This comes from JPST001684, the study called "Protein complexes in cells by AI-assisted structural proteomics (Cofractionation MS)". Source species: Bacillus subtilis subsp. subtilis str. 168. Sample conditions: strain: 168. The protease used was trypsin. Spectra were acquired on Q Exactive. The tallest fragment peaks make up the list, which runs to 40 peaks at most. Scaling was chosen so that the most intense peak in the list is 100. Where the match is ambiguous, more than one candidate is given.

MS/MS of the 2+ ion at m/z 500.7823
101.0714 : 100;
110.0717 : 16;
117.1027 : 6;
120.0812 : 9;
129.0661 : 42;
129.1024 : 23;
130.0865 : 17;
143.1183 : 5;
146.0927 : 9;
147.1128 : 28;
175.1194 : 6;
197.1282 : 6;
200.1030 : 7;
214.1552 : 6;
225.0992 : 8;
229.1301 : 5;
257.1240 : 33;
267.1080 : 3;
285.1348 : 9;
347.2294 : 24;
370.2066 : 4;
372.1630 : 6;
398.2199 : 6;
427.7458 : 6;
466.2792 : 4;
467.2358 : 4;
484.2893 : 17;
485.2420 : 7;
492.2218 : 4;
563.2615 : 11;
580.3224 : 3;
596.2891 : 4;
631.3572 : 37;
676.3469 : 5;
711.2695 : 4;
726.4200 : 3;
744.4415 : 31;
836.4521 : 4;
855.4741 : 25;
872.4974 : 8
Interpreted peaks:
mz,ion
147.1128,y1 +K
347.2294,y3 +SL
484.2893,y4 +H
631.3572,y5 +F
744.4415,y6 +I
872.4974,y7 +Q
129.0661,b2 +GA
257.1240,b3 +Q
370.2066,b4 +I
129.1024,y1-H2O
130.0865,y1-NH3
466.2792,y4-H2O
855.4741,y7-NH3
427.7458,y7-H2O^2+
101.0714,a2
229.1301,a3
200.1030,int(AQ)
225.0992,int(HS)
285.1348,int(FH)
398.2199,int(IFH)
110.0717,immonium H
120.0812,immonium F
Proposed peptide: GAQIFHSLK
Match probability: 0.99
Mods: none
Monoisotopic mass: 999.5502 Da
Precursor error: -0.1 ppm
Explained intensity: 83%
Bond coverage: 6 of 8
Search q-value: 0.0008
Source protein: Enolase (eno, P37869)
Position in protein: 182-190
Observed mass: 999.550 Da
Peptide ends: one end was not made by the enzyme
Order not fixed by the main ion series: G1-A2, S7-L8